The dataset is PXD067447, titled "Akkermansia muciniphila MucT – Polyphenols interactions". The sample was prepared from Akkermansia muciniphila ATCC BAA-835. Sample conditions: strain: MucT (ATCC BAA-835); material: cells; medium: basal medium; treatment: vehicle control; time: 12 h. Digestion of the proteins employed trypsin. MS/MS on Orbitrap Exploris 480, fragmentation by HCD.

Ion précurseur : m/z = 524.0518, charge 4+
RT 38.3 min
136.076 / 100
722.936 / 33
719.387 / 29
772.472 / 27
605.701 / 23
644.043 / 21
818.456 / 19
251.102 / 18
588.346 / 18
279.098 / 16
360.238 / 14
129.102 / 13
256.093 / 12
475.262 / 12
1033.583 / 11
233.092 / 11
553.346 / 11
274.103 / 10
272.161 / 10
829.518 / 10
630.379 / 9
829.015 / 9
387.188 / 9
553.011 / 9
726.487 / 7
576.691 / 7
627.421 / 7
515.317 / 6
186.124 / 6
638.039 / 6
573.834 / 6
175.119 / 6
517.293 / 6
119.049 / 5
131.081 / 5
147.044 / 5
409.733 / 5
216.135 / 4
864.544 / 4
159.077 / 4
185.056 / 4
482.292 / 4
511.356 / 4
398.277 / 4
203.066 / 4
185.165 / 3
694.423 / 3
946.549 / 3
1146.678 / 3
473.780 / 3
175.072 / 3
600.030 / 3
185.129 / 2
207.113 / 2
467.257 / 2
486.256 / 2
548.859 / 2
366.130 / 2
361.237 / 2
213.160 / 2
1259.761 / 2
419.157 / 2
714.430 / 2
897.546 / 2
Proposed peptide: YDSALVGKLISKVMLDGKR
Assignment confidence: very strong
Chemical formula: C93H161N25O27S
Mass error: +3.2 ppm
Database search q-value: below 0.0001
Protein: Small ribosomal subunit protein uS7 (rpsG, B2UMU3)
Position in protein: 18-36
Observed mass: 2092.178 Da
Residues whose order the peaks leave open: G17-K18
Explained peaks: 175.119 is y1, 360.238 is y3, 475.262 is y4, 588.346 is y5, 719.387 is y6, 818.456 is y7, 409.733 is y7 2+, 946.549 is y8, 473.780 is y8 2+, 1033.583 is y9, 517.293 is y9 2+, 573.834 is y10 2+, 1259.761 is y11, 630.379 is y11 2+, 694.423 is y12 2+, 722.936 is y13 2+, 482.292 is y13 3+, 772.472 is y14 2+, 515.317 is y14 3+, 829.015 is y15 2+, 553.011 is y15 3+, 576.691 is y16 3+, 605.701 is y17 3+, 644.043 is y18 3+, 279.098 is b2, 366.130 is b3, 714.430 is y13-NH3 2+, 419.157 is b4-H2O, 251.102 is a2, 131.081 is int. SA-CO, 159.077 is int. SA, 175.072 is int. DS-CO, 185.056 is int. DS-H2O, 185.129 is int. AL, 185.165 is int. LV-CO, 186.124 is int. GK, 203.066 is int. DS, 213.160 is int. LV, 216.135 is int. SK, 256.093 is int. DSA-H2O, 272.161 is int. SAL, 274.103 is int. DSA, 387.188 is int. DSAL, 398.277 is int. LVGK, 136.076 is imm. Y, 553.346 is y15 3+ 13C, 829.518 is y15 2+ 13C